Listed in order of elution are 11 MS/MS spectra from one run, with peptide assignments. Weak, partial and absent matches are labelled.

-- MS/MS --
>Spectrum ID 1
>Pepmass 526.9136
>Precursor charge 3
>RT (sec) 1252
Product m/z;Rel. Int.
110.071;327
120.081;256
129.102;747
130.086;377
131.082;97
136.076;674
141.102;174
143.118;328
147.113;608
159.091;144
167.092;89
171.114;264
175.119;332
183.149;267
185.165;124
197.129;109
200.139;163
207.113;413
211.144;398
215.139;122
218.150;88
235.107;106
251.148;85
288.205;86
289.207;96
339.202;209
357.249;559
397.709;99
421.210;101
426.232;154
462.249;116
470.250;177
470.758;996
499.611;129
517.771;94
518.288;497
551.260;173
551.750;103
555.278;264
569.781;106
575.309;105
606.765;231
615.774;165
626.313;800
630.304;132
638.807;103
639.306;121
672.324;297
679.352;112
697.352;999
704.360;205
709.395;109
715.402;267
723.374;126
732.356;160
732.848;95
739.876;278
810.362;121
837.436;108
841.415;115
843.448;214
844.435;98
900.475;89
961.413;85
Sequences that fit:
  AYIEMEHESDVVR picked at isotope +1, probable
Mods: none | Backbone bonds with an ion: 7 of 12 | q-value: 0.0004
Matched peaks: y1 at 175.119 | y5 at 575.309 | y6 at 704.360 | y7 at 841.415 | y7²⁺ at 421.210 | y9²⁺ at 551.260 | y10²⁺ at 615.774 | y11²⁺ at 672.324 | b2 at 235.107 | y10-H2O²⁺ at 606.765 | a2 at 207.113 | immonium H at 110.071 | immonium Y at 136.076

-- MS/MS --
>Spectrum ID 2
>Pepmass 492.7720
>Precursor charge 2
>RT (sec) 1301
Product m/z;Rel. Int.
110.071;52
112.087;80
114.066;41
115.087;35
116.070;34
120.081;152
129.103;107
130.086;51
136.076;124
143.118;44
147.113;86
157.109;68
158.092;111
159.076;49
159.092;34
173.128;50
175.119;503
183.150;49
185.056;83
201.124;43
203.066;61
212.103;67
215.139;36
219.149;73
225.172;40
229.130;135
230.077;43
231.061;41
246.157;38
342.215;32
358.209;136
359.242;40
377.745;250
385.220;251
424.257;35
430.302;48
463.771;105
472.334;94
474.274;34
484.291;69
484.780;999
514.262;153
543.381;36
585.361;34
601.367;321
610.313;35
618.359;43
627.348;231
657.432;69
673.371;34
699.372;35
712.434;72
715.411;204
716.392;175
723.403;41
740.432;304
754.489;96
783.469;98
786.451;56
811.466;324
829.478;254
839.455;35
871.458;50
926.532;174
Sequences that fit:
  DDPNIVIAK, probable
Mods: none | Backbone bonds with an ion: 5 of 8 | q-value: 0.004
Matched peaks: y1 at 147.113 | y4 at 430.302 | y5 at 543.381 | y6 at 657.432 | y7 at 754.489 | y7²⁺ at 377.745 | b2 at 231.061 | y1-H2O at 129.103 | y1-NH3 at 130.086 | y2-NH3 at 201.124 | a2 at 203.066

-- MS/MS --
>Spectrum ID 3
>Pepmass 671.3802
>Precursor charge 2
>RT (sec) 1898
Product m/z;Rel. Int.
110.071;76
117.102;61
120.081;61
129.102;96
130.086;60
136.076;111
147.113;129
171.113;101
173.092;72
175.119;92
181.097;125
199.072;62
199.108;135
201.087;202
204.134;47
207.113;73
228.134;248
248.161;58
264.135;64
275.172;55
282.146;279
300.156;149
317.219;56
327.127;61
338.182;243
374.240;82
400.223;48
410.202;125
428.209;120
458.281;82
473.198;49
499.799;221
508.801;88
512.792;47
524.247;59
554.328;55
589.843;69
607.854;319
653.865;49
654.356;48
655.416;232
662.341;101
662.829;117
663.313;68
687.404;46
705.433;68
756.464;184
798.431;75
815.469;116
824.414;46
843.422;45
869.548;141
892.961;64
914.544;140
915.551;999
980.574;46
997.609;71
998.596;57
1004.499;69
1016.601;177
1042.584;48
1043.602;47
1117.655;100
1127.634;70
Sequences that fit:
  N(deam)TQQLTPAIVQK, possible
  NTQQLTPAIVQK picked at isotope +1, possible
The extra dalton could be deamidation or an isotope peak.
Matched peaks, assuming the first: y1 at 147.113 | y2 at 275.172 | y3 at 374.240 | y6 at 655.416 | y7 at 756.464 | y8 at 869.548 | y9 at 997.609 | b4 at 473.198 | y1-H2O at 129.102 | y1-NH3 at 130.086 | y9-NH3 at 980.574 | y10-H2O²⁺ at 554.328 | b2-H2O at 199.072 | b3-H2O at 327.127

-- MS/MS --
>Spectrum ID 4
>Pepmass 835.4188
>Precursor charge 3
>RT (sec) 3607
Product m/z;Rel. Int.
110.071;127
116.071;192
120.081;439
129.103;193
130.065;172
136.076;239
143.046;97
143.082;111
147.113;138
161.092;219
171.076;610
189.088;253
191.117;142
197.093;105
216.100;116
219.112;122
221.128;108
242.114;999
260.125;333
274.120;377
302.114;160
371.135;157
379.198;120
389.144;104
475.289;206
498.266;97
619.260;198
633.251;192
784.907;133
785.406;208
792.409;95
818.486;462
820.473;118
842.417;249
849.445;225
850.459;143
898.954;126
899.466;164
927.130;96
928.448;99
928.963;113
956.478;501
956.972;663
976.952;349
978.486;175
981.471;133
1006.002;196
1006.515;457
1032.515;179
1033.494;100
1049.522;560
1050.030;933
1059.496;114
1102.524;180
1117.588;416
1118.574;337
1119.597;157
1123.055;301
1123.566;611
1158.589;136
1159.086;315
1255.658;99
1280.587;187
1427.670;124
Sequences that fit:
  STAFSVDIDSINHPSDPFVTNIK, confident
Mods: none | Backbone bonds with an ion: 12 of 22 | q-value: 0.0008
Matched peaks: y1 at 147.113 | y4 at 475.289 | y7 at 818.486 | y10 at 1117.588 | y14²⁺ at 784.907 | y15²⁺ at 842.417 | y16²⁺ at 898.954 | y17²⁺ at 956.478 | y18²⁺ at 1006.002 | y19²⁺ at 1049.522 | y20²⁺ at 1123.055 | y21²⁺ at 1158.589 | b2 at 189.088 | b3 at 260.125 | y1-H2O at 129.103 | b2-H2O at 171.076 | b3-H2O at 242.114 | a2 at 161.092 | int. AF-CO at 191.117 | int. TN at 216.100 | int. AF at 219.112 | immonium H at 110.071 | immonium F at 120.081 | y14²⁺ iso1 at 785.406 | y17²⁺ iso1 at 956.972 | y19²⁺ iso1 at 1050.030 | y20²⁺ iso1 at 1123.566 | y21²⁺ iso1 at 1159.086

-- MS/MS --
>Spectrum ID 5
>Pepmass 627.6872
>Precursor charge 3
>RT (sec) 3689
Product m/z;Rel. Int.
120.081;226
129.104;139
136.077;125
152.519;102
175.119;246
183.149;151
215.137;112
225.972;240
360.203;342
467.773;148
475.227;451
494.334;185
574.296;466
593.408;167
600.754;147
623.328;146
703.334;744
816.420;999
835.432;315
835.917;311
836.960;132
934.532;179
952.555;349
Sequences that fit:
  LPLAVVGSNTIIEVN(deam)GQR, confident
Mods: deamidation on N15 | Backbone bonds with an ion: 9 of 17 | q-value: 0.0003
Matched peaks: y1 at 175.119 | y3 at 360.203 | y4 at 475.227 | y5 at 574.296 | y6 at 703.334 | y7 at 816.420 | b5 at 494.334 | b6 at 593.408 | b10 at 952.555 | b10-H2O at 934.532 | a2 at 183.149 | int. TI at 215.137

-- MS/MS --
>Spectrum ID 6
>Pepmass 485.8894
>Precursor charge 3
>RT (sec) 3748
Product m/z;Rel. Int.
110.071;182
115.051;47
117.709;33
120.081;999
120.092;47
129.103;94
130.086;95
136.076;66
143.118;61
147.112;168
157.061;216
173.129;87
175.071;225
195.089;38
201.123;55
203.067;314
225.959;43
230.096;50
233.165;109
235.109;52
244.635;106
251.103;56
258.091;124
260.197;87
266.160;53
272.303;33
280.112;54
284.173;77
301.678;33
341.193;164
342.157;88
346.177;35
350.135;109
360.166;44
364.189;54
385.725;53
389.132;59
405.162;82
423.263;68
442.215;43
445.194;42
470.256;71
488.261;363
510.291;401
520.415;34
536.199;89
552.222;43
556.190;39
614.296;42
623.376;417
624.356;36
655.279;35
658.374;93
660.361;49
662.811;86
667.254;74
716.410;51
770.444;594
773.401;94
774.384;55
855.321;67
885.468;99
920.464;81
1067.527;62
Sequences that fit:
  MPC(cam)FFN(deam)GIFGHK, confident
Mods: carbamidomethylation on C3 and deamidation on N6 | Backbone bonds with an ion: 10 of 11 | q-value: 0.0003
Matched peaks: y1 at 147.112 | y2 at 284.173 | y3 at 341.193 | y4 at 488.261 | y4²⁺ at 244.635 | y6 at 658.374 | y7 at 773.401 | y8 at 920.464 | y9 at 1067.527 | y11²⁺ at 662.811 | b3 at 389.132 | b4 at 536.199 | b7 at 855.321 | b11²⁺ at 655.279 | y1-H2O at 129.103 | y1-NH3 at 130.086 | y2-H2O at 266.160 | int. FGH at 342.157 | int. PC(cam)F at 405.162 | int. PC(cam)FFN(deam) at 667.254 | immonium H at 110.071 | immonium F at 120.081

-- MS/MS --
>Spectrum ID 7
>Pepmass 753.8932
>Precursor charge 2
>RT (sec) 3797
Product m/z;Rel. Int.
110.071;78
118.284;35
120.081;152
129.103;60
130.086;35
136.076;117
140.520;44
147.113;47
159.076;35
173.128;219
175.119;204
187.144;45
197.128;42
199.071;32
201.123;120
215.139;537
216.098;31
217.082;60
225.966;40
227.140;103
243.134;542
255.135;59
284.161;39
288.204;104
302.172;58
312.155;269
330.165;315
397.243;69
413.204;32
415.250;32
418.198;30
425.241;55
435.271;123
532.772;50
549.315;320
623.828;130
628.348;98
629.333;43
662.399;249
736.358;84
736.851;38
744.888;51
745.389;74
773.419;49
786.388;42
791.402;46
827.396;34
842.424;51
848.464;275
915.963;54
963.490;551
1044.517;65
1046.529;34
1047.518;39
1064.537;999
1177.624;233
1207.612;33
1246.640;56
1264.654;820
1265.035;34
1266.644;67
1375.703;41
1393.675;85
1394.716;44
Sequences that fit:
  LESLTDE(cam)INFLR, likely
Matched peaks: y1 at 175.119 | y2 at 288.204 | y3 at 435.271 | y4 at 549.315 | y5 at 662.399 | y6 at 848.464 | y7 at 963.490 | y8 at 1064.537 | y8²⁺ at 532.772 | y9 at 1177.624 | y10 at 1264.654 | b2 at 243.134 | b3 at 330.165 | y8-H2O at 1046.529 | y8-NH3 at 1047.518 | y10-H2O at 1246.640 | y10-H2O²⁺ at 623.828 | b3-H2O at 312.155 | b4-H2O at 425.241 | a2 at 215.139 | a3 at 302.172 | precursor-H2O²⁺ at 744.888 | int. SL-CO at 173.128 | int. ES-H2O at 199.071 | int. SL at 201.123 | int. ES at 217.082 | immonium F at 120.081 | precursor-H2O²⁺ iso1 at 745.389

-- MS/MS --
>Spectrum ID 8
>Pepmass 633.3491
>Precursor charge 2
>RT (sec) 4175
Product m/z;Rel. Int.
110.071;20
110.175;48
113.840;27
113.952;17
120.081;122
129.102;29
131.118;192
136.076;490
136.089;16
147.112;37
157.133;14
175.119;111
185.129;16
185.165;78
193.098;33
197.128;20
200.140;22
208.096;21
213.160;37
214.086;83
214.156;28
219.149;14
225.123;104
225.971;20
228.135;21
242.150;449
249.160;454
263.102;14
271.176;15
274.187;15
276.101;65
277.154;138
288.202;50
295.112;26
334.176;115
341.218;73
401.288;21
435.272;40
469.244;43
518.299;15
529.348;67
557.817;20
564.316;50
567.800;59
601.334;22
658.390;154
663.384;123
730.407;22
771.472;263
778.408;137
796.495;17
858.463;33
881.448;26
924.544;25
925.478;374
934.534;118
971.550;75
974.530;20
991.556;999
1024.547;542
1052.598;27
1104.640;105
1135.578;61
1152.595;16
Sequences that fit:
  LQVFDVEFLR, confident
Mods: none | Backbone bonds with an ion: 9 of 9 | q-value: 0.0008
Matched peaks: y1 at 175.119 | y2 at 288.202 | y3 at 435.272 | y4 at 564.316 | y5 at 663.384 | y6 at 778.408 | y7 at 925.478 | y8 at 1024.547 | y9 at 1152.595 | b2 at 242.150 | b3 at 341.218 | y2-NH3 at 271.176 | y9-NH3 at 1135.578 | y9-H2O²⁺ at 567.800 | b2-NH3 at 225.123 | a2 at 214.156 | immonium F at 120.081

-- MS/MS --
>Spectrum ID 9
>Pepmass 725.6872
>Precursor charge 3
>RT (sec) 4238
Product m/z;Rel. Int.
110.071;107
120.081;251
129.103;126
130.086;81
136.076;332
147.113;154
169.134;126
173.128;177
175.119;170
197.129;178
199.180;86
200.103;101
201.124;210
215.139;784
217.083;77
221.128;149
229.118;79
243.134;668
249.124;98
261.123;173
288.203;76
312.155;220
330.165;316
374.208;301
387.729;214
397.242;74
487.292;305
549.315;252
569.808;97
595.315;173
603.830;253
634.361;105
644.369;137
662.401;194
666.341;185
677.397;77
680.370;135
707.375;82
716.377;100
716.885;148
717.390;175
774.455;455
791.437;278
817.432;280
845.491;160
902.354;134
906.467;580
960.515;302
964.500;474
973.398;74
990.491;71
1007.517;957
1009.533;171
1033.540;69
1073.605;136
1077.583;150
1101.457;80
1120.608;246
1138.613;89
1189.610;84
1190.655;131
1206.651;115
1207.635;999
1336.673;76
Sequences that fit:
  TFVDM(ox)YEAQLDAPFQAALK picked at isotope +1, confident
Mods: oxidation on M5 | Backbone bonds with an ion: 9 of 18 | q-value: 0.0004
Matched peaks: y1 at 147.113 | y6 at 677.397 | y7 at 774.455 | y7²⁺ at 387.729 | y8 at 845.491 | y9 at 960.515 | y10 at 1073.605 | b2 at 249.124 | b7 at 902.354 | b8 at 973.398 | b9 at 1101.457 | y1-H2O at 129.103 | y1-NH3 at 130.086 | a2 at 221.128 | immonium F at 120.081 | immonium Y at 136.076

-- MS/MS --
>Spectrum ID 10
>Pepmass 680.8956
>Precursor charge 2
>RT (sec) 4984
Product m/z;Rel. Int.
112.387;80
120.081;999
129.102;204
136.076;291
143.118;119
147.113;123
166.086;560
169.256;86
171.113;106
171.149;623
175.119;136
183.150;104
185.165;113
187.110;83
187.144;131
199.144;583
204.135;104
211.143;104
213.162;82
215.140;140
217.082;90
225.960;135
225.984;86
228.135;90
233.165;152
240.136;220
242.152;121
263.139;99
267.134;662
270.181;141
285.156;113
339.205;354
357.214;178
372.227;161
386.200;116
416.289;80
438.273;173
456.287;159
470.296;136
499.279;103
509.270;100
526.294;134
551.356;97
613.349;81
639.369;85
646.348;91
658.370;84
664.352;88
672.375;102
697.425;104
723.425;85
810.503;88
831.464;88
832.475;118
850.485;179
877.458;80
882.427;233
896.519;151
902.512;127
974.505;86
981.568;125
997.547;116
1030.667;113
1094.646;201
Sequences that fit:
  VVASVLQLGNLTF, confident
Mods: none | Backbone bonds with an ion: 9 of 12 | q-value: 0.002
Matched peaks: y1 at 166.086 | y2 at 267.134 | b2 at 199.144 | b3 at 270.181 | b4 at 357.214 | b5 at 456.287 | b7 at 697.425 | b8 at 810.503 | b10 at 981.568 | b11 at 1094.646 | y6-H2O at 646.348 | b4-H2O at 339.205 | b5-H2O at 438.273 | b6-H2O at 551.356 | a2 at 171.149 | precursor-NH3²⁺ at 672.375 | int. VA-CO at 143.118 | int. VA at 171.113 | int. VL-CO at 185.165 | int. LT-CO at 187.144 | int. VL at 213.162 | int. LT at 215.140 | int. NL at 228.135 | int. LQ at 242.152 | int. LGN at 285.156 | int. GNLT at 386.200 | immonium F at 120.081

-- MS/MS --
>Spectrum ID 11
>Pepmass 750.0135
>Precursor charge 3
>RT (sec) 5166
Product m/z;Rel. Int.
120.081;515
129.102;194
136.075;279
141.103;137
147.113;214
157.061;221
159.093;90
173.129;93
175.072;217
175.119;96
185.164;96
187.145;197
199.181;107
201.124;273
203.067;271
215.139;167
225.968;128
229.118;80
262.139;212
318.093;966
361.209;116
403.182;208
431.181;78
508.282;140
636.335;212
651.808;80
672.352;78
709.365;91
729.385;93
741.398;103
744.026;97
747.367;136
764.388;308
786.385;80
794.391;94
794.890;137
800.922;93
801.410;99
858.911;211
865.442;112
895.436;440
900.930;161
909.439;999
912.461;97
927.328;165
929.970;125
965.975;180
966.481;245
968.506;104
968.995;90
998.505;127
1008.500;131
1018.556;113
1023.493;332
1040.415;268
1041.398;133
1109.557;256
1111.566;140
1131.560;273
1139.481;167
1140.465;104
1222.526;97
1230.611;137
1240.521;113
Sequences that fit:
  SDDITEDELVTLMQQFVDK plus a sodium ion in place of a proton (+21.982 Da), site not determined, probable
Matched peaks: y1 at 147.113 | y2 at 262.139 | y3 at 361.209 | y4 at 508.282 | y5 at 636.335 | y6 at 764.388 | y7 at 895.436 | y8 at 1008.500 | y9 at 1109.557 | y13²⁺ at 794.391 | y14²⁺ at 858.911 | y15²⁺ at 909.439 | y16²⁺ at 965.975 | y17²⁺ at 1023.493 | b2 at 203.067 | b3 at 318.093 | b4 at 431.181 | b8 at 927.328 | b9 at 1040.415 | b10 at 1139.481 | b11 at 1240.521 | y1-H2O at 129.102 | y6-NH3 at 747.367 | y15-NH3²⁺ at 900.930 | b11-H2O at 1222.526 | a2 at 175.072 | a4 at 403.182 | int. VT-CO at 173.129 | int. IT-CO at 187.145 | int. VT at 201.124 | int. IT at 215.139 | int. DI at 229.118 | immonium F at 120.081 | y13²⁺ iso1 at 794.890 | y16²⁺ iso1 at 966.481

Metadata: Sample organism: Scophthalmus maximus. Conditions of this sample: material: liver lipid droplets; time: 48 hours post-injection; treatment: PBS injection (control). Digestion was done with trypsin. Data were collected with HCD fragmentation on Q Exactive HF.